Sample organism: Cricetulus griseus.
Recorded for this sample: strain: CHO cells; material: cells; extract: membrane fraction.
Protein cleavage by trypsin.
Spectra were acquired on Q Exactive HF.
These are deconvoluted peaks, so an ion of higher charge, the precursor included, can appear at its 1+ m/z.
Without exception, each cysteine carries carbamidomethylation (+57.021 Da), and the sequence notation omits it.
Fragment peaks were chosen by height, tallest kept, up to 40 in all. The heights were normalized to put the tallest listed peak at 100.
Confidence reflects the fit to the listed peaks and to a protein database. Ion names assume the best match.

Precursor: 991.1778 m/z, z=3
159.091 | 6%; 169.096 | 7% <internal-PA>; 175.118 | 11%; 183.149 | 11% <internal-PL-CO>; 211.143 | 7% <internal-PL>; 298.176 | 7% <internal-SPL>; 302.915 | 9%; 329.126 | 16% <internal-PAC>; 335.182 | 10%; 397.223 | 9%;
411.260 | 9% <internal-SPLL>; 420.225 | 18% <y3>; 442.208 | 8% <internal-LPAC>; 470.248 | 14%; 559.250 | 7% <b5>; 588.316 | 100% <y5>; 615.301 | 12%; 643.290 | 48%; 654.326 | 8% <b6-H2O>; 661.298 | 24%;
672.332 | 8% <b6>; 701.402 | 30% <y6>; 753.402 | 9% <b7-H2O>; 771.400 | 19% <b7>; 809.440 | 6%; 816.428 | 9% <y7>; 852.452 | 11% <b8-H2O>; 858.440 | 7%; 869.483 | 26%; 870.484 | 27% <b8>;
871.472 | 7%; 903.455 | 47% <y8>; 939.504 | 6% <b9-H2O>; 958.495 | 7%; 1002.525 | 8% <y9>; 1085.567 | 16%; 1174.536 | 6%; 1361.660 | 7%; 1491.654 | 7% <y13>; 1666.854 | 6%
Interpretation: SPCLTLVVSPLLSLMDDQVSDLPACLK
Probability: 90%
Molecular formula: C129H219N31O42S3; Monoisotopic mass: 2970.5116 Da; Error: -0.0 ppm; Explained intensity: 62%; Bond coverage: 11 of 26; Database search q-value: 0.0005; Protein's organism: Cricetulus griseus; Neutral mass: 2970.512 Da; Order not shown by the fragments: S1-T5, S9-L14, M15-Q18, P23-A24, C25-K27